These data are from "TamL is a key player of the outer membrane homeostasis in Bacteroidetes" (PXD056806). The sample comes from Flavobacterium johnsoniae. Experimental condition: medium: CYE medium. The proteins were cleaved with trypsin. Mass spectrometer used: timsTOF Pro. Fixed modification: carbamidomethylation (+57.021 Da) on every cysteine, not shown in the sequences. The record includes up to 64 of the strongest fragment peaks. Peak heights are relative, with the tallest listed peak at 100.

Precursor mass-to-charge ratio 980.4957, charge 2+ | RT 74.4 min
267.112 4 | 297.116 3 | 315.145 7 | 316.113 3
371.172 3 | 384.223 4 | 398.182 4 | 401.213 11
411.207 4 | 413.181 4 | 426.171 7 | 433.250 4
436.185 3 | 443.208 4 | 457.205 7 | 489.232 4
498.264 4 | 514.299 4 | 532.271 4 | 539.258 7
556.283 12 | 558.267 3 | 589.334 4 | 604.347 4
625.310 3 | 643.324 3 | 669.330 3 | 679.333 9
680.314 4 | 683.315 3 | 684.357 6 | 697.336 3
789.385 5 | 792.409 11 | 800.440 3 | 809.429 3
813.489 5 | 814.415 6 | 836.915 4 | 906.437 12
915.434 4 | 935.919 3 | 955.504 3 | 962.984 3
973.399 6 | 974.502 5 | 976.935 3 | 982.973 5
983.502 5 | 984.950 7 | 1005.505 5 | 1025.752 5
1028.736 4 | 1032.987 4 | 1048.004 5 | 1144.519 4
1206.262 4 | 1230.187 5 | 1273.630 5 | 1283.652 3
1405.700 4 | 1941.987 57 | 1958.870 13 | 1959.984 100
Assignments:
556.28 b4
906.44 y7
401.21 y3
426.17 b3-NH3
315.15 b2
539.26 b4-NH3
814.42 y14-H2O(2+)
1005.51 y8
514.30 y4
443.21 b3
809.43 b7-H2O
558.27 y9-H2O(2+)
697.34 b6-NH3
955.50 b8
Rank 1: QWQLGTIQVDYNLPER (confidence 90%)
Modified residues: none
Calculated monoisotopic mass: 1958.9850 Da
Bond coverage: 7 of 15
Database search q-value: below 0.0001
From protein: Threonine--tRNA ligase (thrS, A5FP01)
Position in protein: 482-497
Precursor neutral mass: 1958.977 Da